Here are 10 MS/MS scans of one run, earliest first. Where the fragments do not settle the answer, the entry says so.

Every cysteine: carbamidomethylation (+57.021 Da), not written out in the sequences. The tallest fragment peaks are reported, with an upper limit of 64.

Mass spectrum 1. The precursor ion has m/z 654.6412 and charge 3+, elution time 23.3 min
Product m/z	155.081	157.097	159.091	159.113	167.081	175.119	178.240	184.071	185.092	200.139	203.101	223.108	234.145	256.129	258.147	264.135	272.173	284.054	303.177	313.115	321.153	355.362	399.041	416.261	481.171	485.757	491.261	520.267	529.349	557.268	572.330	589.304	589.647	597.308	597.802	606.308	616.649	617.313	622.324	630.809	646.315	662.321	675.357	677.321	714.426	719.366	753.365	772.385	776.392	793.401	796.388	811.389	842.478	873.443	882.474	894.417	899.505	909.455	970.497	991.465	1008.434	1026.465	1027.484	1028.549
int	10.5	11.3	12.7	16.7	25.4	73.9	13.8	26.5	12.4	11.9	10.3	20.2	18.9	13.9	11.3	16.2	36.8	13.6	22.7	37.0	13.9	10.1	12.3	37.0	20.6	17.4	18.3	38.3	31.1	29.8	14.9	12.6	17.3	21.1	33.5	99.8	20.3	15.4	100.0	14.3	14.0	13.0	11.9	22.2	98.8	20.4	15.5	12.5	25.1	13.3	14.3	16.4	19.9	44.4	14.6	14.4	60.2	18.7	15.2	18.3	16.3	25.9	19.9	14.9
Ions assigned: 175.119 -> y1 +R | 719.366 -> y5 | 776.392 -> y6 +G | 873.443 -> y7 +P | 970.497 -> y8 +P | 485.757 -> y8++ | 313.115 -> b5++ | 894.417 -> b15++
Possible identities:
#1 AES(+79.97)EKPNRPPGFYPHR [moderate, 65%]
#2 another sequence or form [very low, 35%]

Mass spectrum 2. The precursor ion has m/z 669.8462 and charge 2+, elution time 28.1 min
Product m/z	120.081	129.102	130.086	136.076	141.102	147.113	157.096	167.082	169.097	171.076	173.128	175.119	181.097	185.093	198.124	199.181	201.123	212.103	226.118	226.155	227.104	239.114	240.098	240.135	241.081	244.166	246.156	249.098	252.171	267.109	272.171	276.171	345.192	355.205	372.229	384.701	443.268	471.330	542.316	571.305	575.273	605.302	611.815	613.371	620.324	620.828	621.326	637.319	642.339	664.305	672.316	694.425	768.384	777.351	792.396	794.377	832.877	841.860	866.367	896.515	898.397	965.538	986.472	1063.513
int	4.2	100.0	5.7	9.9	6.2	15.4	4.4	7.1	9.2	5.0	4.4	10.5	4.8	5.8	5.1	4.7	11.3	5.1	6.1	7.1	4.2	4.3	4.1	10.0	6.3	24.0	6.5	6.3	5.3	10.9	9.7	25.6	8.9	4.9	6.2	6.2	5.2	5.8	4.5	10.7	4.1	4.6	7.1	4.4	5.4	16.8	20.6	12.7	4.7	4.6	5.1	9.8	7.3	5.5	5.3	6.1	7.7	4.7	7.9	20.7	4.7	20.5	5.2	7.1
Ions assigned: 147.113 -> y1 +K | 244.166 -> y2 +P | 372.229 -> y3 +Q | 443.268 -> y4 +A | 613.371 -> y6 +AV | 896.515 -> y9 +PSV | 1063.513 -> y10 +S(+79.97) | 276.171 -> b2 +FK | 129.102 -> y1-H2O | 130.086 -> y1-NH3 | 226.155 -> y2-H2O | 355.205 -> y3-NH3 | 965.538 -> y10-H3PO4 | 345.192 -> b3-H3PO4 | 120.081 -> imm. F
Possible identities:
#1 FKS(+79.97)PSVAVAQPK [very high, 99%]

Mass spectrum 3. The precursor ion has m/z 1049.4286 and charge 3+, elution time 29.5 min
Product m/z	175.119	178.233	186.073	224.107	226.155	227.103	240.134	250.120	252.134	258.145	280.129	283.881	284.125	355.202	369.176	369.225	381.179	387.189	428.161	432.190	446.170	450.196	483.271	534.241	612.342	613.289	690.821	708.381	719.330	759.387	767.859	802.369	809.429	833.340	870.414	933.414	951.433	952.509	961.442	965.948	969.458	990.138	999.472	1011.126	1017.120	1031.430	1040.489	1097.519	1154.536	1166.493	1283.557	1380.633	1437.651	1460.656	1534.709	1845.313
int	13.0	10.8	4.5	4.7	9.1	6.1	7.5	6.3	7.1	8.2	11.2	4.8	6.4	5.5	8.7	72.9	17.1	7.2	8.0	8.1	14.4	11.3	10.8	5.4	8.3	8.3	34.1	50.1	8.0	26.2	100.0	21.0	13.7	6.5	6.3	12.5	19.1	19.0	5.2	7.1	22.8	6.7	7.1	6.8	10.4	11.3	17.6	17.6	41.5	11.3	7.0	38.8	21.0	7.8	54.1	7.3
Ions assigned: no assignments
Possible identities: unidentified

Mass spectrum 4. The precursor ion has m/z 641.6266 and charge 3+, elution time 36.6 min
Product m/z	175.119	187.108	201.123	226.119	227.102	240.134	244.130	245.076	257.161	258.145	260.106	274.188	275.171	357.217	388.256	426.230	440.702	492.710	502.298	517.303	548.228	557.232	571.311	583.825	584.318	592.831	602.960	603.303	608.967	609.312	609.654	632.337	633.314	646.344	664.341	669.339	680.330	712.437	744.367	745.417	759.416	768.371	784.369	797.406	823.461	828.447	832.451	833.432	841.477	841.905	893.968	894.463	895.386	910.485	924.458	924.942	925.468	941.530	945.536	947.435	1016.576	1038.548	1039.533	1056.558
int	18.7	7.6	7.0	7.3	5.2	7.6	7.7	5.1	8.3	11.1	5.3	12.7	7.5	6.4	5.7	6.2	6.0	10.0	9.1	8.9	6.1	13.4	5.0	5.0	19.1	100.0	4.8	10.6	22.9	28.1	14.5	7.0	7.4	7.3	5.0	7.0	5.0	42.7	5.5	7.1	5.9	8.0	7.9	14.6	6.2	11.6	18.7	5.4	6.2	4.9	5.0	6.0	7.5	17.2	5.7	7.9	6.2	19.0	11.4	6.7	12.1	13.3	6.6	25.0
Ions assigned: no assignments
Possible identities: unknown

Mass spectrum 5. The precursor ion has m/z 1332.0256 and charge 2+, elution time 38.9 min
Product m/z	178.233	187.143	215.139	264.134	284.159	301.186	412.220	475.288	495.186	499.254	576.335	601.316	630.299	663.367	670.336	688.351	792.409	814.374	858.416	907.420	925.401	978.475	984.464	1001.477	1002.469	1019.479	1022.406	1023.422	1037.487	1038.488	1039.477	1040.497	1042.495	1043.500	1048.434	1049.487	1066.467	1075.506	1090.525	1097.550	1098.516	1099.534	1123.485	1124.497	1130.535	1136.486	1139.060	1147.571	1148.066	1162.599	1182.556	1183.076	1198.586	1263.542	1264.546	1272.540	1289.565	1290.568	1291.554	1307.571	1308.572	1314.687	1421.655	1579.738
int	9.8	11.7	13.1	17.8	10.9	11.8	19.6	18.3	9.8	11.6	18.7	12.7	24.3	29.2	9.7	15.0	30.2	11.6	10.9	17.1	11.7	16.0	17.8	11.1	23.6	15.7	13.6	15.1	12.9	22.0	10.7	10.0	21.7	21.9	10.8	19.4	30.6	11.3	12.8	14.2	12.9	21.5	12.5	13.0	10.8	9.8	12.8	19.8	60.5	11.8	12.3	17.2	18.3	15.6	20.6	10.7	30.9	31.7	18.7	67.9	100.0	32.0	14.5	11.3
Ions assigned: no assignments
Possible identities: no reliable match

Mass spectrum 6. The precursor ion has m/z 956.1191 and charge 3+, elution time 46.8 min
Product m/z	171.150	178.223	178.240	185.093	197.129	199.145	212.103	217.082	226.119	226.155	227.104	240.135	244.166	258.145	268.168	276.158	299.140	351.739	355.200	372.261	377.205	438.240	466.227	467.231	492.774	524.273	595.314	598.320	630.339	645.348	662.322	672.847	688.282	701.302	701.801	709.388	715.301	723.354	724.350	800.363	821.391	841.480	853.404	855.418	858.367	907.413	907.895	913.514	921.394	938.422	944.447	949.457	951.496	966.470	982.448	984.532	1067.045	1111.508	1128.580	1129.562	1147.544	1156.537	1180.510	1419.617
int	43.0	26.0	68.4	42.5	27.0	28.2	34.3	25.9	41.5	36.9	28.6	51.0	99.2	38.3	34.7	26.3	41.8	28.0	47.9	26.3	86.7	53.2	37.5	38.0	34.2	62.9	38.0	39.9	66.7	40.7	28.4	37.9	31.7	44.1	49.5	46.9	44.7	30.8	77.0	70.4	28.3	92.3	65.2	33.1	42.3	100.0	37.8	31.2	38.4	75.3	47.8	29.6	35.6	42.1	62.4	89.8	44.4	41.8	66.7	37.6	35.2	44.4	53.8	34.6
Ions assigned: 244.166 -> y2 +PK | 372.261 -> y3 +K | 645.348 -> y6 +ASD | 841.480 -> y8 +PV | 1128.580 -> y11 +SEA | 944.447 -> b9 | 1111.508 -> b21++ | 226.155 -> y2-H2O
Possible identities:
#1 (+42.01)-ATDNSKVADGQIST(+79.97)EVSEAPVASDKPK [very low, 20%]
#2 (+42.01)-ATDNSKVADGQIS(+79.97)TEVSEAPVASDKPK [very low, 20%]
#3 (+42.01)-ATDNSKVADGQISTEVS(+79.97)EAPVASDKPK [very low, 10%]
#4 (+42.01)-ATDNS(+79.97)KVADGQISTEVSEAPVASDKPK [very low, 5%]
#5 another sequence or form [low, 45%]
The peaks do not settle the modification site.

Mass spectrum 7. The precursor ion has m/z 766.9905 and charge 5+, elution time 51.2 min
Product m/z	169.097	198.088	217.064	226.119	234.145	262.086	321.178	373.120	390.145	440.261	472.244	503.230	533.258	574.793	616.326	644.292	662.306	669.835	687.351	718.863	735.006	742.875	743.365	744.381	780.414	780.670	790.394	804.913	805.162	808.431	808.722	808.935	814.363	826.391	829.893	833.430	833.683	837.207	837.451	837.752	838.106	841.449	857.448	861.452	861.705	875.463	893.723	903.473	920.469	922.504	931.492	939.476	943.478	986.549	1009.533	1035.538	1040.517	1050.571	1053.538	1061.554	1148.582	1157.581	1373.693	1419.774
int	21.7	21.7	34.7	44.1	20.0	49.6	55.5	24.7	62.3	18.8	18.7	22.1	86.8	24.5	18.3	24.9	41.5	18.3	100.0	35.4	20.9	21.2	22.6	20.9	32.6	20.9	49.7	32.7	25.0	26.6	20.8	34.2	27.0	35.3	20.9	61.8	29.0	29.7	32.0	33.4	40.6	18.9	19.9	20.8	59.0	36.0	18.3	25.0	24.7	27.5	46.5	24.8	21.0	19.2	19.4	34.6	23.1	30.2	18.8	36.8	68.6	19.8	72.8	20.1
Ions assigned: 234.145 -> y2 +SK | 321.178 -> y3 +S | 533.258 -> y5 +PD | 662.306 -> y6 +E | 790.394 -> y7 +K | 903.473 -> y8 +L | 1061.554 -> y10 +GT | 1148.582 -> y11 +S | 574.793 -> y11++ | 1373.693 -> y13 +PQ | 687.351 -> y13++ | 808.431 -> y22+++ | 262.086 -> b2 +M(+15.99)N | 390.145 -> b3 +Q | 503.230 -> b4 +L | 644.292 -> y6-H2O | 198.088 -> b2-CH4SO | 373.120 -> b3-NH3
Possible identities:
#1 M(+15.99)NQLLSRT(+79.97)PALSPQRPLTTQQPQSGTLKEPDSSK [low, 45%]
#2 M(+15.99)NQLLSRTPALS(+79.97)PQRPLTTQQPQSGTLKEPDSSK [very low, 25%]
#3 M(+15.99)NQLLS(+79.97)RTPALSPQRPLTTQQPQSGTLKEPDSSK [very low, 20%]
#4 another sequence or form [very low, 10%]
The peaks do not settle the modification site.

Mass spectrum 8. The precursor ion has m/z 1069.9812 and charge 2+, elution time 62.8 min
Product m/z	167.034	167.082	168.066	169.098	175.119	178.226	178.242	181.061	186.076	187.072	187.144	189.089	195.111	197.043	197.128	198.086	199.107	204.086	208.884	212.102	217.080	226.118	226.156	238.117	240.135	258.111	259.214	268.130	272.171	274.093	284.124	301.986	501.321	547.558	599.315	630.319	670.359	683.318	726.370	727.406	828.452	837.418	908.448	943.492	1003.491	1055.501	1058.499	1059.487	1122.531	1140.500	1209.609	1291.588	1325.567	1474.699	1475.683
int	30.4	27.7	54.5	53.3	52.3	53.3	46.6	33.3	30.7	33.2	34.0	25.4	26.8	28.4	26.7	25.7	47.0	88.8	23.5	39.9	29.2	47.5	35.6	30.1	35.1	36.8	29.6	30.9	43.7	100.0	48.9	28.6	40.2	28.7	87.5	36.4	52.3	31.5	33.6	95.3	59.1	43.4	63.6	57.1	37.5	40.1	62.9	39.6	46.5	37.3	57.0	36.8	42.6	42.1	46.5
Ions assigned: no assignments
Possible identities: no confident match

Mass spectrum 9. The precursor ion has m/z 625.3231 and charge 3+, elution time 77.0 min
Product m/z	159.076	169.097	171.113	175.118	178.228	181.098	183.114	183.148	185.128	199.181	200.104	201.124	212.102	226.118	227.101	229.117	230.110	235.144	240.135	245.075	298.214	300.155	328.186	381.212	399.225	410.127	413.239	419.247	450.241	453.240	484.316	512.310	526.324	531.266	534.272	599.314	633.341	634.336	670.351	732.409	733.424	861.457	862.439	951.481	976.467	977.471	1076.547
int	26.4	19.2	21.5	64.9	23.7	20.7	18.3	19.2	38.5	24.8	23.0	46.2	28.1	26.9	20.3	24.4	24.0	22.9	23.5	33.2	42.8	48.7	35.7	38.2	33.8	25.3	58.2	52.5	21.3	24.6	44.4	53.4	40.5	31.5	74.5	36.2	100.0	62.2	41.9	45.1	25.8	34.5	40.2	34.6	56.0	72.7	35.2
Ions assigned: 175.118 -> y1 +R | 419.247 -> y3 +IM | 534.272 -> y4 +D | 633.341 -> y5 +V | 732.409 -> y6 +V | 861.457 -> y7 +E | 976.467 -> y8 +D | 599.314 -> b5 | 670.351 -> b6 +A | 453.240 -> b4-H2O | 328.186 -> internal EVV | 977.471 -> y8 isotope
Possible identities:
#1 LQQTQAQVDEVVDIMR as its M+1 isotope [high, 90%]

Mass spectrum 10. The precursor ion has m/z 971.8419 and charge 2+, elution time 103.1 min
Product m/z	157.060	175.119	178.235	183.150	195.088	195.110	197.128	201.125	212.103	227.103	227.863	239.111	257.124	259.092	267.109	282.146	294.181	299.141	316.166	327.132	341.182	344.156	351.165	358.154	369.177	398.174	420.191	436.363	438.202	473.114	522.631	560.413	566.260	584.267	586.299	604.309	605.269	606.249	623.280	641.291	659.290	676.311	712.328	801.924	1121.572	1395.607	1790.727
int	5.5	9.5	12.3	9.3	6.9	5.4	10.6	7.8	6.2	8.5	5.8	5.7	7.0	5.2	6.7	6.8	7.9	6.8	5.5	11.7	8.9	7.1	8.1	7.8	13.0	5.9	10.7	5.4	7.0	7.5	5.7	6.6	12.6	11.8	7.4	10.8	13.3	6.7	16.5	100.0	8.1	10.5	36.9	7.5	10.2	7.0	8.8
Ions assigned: no assignments
Possible identities: no confident match

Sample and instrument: The sample was prepared from Mus musculus. Experimental condition: strain: C57; material: sensorimotor cortex homogenate; treatment: monomeric alpha-synuclein (control); time: 3 months post-injection; extract: phosphopeptide enrichment (PolyMAC). enzyme=trypsin. The spectra come from Orbitrap Fusion Lumos, and fragmentation was by HCD.